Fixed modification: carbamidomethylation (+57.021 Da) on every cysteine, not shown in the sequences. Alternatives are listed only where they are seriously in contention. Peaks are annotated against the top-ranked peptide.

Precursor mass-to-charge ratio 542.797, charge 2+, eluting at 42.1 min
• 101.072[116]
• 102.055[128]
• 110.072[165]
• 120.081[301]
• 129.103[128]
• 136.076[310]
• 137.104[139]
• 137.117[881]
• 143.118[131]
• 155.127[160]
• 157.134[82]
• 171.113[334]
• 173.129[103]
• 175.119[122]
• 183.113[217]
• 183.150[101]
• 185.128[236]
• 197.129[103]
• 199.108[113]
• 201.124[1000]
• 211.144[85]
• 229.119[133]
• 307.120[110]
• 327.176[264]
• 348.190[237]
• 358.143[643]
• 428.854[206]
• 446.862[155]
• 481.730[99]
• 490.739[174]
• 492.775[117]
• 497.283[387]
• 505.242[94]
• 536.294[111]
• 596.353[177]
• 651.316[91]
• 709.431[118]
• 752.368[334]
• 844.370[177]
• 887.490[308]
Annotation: 102.055: a1 | 137.117: y1-18 | 155.127: y1 | 201.124: a2 | 229.119: b2 | 327.176: y3 | 358.143: b3-18 | 497.283: y5 | 596.353: y6 | 709.431: y7
Candidates:
  EVM(+15.99)LVGIGDK(+8.01) (confidence 99%)
Molecular formula: C40[13C]6H81N9[15N]2O16S | Theoretical neutral mass: 1083.5725 Da | Residues whose order the peaks leave open: E1-V2, G6-I7, G8-D9

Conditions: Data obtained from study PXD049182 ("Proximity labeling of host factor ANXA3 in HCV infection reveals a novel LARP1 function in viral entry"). The study looks for host proteins near annexin A3 (ANXA3) in hepatitis C virus-infected hepatoma cells, using BioID2 proximity labeling with SILAC quantification. ANXA3-BioID2 or BioID2-only cells, HCV-infected or uninfected, were biotin-labeled. The sample: organism: Homo sapiens; hepatitis C virus; strain: Huh7.5; material: cell lysate streptavidin pull-down; extract: biotinylated proteins, streptavidin enrichment, in-gel trypsin digest. The protease used was trypsin. How were the spectra acquired? On Q Exactive, using HCD.